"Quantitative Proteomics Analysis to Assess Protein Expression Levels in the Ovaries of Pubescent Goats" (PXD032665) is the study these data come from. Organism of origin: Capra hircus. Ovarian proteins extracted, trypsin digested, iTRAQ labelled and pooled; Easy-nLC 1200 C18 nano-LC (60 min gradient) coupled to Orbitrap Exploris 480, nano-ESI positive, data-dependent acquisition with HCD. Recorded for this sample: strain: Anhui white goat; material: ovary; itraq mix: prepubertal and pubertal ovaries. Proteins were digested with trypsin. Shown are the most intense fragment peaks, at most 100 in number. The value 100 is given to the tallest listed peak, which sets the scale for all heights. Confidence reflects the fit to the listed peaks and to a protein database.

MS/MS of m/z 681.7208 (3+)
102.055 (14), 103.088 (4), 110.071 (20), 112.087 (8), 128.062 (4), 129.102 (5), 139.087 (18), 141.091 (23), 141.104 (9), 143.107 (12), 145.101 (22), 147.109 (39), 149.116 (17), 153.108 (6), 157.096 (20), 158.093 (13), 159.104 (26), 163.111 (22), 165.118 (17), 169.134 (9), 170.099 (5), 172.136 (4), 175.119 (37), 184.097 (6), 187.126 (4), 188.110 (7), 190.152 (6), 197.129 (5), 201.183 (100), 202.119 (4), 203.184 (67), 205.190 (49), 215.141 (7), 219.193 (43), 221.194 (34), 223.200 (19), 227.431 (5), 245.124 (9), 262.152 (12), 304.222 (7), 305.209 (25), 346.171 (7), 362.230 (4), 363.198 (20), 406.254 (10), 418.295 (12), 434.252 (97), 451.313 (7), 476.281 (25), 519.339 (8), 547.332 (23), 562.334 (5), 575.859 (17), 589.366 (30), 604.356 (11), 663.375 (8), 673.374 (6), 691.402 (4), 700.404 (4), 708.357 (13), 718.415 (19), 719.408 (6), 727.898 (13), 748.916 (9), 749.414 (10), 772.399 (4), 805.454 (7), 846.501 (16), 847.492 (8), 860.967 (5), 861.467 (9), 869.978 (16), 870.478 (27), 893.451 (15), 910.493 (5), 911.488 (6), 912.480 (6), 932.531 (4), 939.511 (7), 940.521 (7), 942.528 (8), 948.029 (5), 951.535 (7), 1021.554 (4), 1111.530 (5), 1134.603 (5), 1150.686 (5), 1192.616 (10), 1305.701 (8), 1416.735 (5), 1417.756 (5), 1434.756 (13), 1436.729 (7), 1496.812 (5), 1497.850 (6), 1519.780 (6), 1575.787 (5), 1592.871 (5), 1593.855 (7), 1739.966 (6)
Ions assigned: 434.25 is b(1), 175.12 is y(1), 589.37 is y(5), 476.28 is y(4), 305.21 is intact tag, 547.33 is b(2), 363.20 is y(3), 718.42 is y(6), 575.86 is y(7)(2+), 893.45 is b(6), 102.06 is imm(E), 727.90 is b(8)(2+), 158.09 is y(1)-NH3, 262.15 is y(2), 604.36 is b(3), 749.41 is y(11)(2+) 13C, 406.25 is a(1), 748.92 is y(11)(2+), 245.12 is y(2)-NH3, 112.09 is imm(R-NH3), 663.38 is b(7)(2+), 519.34 is a(2), 805.45 is y(12)(2+), 346.17 is y(3)-NH3, 673.37 is b(4)-H2O, 1496.81 is y(11), 1592.87 is y(12)-NH3, 691.40 is b(4), 700.40 is y(6)-H2O
Leading candidate: [+304.2054]-EIGSSDK[+304.2054]EILTSR, 0.99
Formula: C73[13C]14H151N23[15N]2O30 | Error: -3.1 ppm | Explained intensity: 34% | Backbone bonds with an ion: 11 of 12 | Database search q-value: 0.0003 | Observed mass: 2042.141 Da | Residues whose order the peaks leave open: S5-D6